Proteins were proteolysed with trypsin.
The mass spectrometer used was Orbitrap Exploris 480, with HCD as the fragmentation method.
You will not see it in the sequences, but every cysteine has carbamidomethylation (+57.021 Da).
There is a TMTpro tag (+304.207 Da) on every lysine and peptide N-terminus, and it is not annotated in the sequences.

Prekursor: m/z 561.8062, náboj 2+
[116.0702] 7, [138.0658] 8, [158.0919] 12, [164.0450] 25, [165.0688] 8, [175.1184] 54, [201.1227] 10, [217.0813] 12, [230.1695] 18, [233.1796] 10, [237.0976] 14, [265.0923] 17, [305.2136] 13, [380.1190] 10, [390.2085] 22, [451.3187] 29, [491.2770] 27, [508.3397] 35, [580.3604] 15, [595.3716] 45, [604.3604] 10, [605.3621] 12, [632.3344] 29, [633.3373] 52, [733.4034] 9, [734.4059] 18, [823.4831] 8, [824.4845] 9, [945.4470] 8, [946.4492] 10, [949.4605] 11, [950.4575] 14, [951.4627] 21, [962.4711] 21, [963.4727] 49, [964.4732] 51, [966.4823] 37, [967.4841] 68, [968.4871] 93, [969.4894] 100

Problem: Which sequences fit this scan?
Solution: ADLESQR
Probability: 90%

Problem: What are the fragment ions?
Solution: y1-NH3 (158.0919), y1 (175.1184), whole tag (305.2136), y3 (390.2085), b2 (491.2770), b3 (604.3604), y5 (632.3344), b4 (733.4034)